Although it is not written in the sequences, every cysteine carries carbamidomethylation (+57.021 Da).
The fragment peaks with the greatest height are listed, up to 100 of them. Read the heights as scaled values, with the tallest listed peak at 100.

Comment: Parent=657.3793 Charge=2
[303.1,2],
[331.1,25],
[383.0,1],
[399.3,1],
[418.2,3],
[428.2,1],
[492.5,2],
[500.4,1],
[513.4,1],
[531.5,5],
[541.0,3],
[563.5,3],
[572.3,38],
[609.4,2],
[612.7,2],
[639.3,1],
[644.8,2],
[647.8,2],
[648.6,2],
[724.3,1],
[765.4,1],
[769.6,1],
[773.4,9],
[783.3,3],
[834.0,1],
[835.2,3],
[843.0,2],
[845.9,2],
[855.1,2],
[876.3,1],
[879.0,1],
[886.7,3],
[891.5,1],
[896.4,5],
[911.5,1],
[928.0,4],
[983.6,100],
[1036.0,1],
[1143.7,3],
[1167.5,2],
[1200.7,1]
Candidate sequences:
1. LGCPILEISALK (almost certain, 99%)
PTMs: only the fixed ones
Mass error: +1.2 ppm
Share of listed intensity explained: 82%
Bonds covered: 6 of 11
Organism: Anaerotignum neopropionicum
Residues whose order the peaks leave open: L1-G2, L6-E7, S9-K12
Peak identities:
y9: 983.6
y10++: 572.3
b3 or y3: 331.1
y7: 773.4
b8: 896.4
y5: 531.5
b5: 541.0
y4: 418.2
y10-H2O++: 563.5
y10: 1143.7
b7: 783.3
y8: 886.7
y9++: 492.5

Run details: Species listed for the study: Acetobacterium wieringae and Anaerotignum neopropionicum DSM 3847. Conditions of this sample: strain: Acetobacterium wieringae strain JM + Anaerotignum neopropionicum DSM 3847; material: cell pellet; treatment: carbon monoxide with 20 mM acetate; medium: basal medium with 1 mM formate, 0.1 g/L yeast extract, 20 mM acetate, CO/N2/CO2 (50:30:20) headspace; time: day 15; extract: SDS lysate, in-gel trypsin digest; fraction: gel slice 1. Digestion of the proteins employed trypsin. Which instrument and fragmentation? LTQ Orbitrap and CID. The fragment scans are low resolution (about ±0.5 m/z).